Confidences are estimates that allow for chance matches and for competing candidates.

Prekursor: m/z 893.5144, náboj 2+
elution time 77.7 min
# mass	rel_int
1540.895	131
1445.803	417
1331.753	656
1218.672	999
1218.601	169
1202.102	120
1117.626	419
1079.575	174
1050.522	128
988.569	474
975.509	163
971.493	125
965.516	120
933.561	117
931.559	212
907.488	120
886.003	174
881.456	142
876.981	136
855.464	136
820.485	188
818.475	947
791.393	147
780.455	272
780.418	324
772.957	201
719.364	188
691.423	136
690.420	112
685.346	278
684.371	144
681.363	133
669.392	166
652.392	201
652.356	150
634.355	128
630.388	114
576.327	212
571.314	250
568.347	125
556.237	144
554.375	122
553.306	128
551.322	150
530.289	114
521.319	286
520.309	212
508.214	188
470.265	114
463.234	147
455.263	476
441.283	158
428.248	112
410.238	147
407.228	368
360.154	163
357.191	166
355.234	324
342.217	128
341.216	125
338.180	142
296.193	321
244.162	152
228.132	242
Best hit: VQINLTEGLGAGILYPK, very high
Modifications: none; Theoretical neutral mass: 1785.0036 Da; Matched intensity: 53%; Bonds covered: 12 of 16; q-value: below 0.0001; Measured neutral mass: 1785.014 Da
Labelled peaks: 228.132 = b2, 244.162 = y2, 341.216 = b3, 355.234 = int AGIL, 407.228 = y3, 455.263 = b4, 520.309 = y4, 551.322 = b5-NH3, 568.347 = b5, 652.356 = b6-NH3, 669.392 = b6, 690.420 = y6, 780.418 = b7-H2O, 818.475 = y8, 855.464 = b8, 931.559 = y9, 988.569 = y10, 1079.575 = b11-NH3, 1117.626 = y11, 1218.672 = y12, 1331.753 = y13, 1445.803 = y14, 1540.895 = y15-H2O

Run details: organism=Flavobacterium johnsoniae. Recorded for this sample: medium: CYE medium. Proteins were subjected to digestion with trypsin. Which instrument? timsTOF Pro.